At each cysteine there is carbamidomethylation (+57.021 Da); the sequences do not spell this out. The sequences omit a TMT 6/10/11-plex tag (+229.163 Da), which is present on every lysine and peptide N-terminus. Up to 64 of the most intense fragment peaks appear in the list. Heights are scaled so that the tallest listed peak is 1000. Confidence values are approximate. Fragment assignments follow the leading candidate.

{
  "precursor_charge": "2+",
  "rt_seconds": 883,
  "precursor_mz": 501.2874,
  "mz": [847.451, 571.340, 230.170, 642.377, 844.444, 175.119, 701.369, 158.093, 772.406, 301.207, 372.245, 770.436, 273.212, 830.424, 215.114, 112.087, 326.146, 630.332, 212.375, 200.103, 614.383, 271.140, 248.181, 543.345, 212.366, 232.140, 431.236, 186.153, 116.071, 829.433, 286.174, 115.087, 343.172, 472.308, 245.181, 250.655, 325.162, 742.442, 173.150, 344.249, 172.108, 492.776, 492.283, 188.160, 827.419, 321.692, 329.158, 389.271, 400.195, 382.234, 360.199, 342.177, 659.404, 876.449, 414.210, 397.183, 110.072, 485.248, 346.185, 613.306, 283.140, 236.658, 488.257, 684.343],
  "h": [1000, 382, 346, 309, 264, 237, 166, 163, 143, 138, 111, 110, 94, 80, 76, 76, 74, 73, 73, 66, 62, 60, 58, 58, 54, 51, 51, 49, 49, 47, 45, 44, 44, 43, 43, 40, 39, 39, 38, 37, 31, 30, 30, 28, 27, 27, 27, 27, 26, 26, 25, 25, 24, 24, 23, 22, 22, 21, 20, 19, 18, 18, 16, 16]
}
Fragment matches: 175.119 = y1, 232.140 = y2, 360.199 = y3, 431.236 = y4, 630.332 = y6, 701.369 = y7, 301.207 = b1, 372.245 = b2, 571.340 = b4, 642.377 = b5, 770.436 = b6, 158.093 = y1-NH3, 215.114 = y2-NH3, 343.172 = y3-NH3, 414.210 = y4-NH3, 485.248 = y5-NH3, 613.306 = y6-NH3, 684.343 = y7-NH3, 273.212 = a1, 344.249 = a2, 472.308 = a3, 543.345 = a4, 614.383 = a5, 742.442 = a6, 492.283 = precursor-H2O²⁺, 492.776 = precursor-NH3²⁺, 172.108 = internal-AQ-CO, 200.103 = internal-AQ, 271.140 = internal-AQA, 342.177 = internal-AQAA, 112.087 = immonium R-NH3, 230.170 = tag ion
Leading candidate: AAQAAQGR
Assignment confidence: 99%
Not ruled out: n/a
Mods: only the fixed ones | Formula: C38[13C]4H73N14[15N]O13 | Precursor error: -1.4 ppm | Share of listed intensity explained: 55% | Precursor neutral mass: 1000.560 Da

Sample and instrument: Material from Synechococcus elongatus PCC 7942 = FACHB-805 was analysed. Peptides were generated by digestion with trypsin.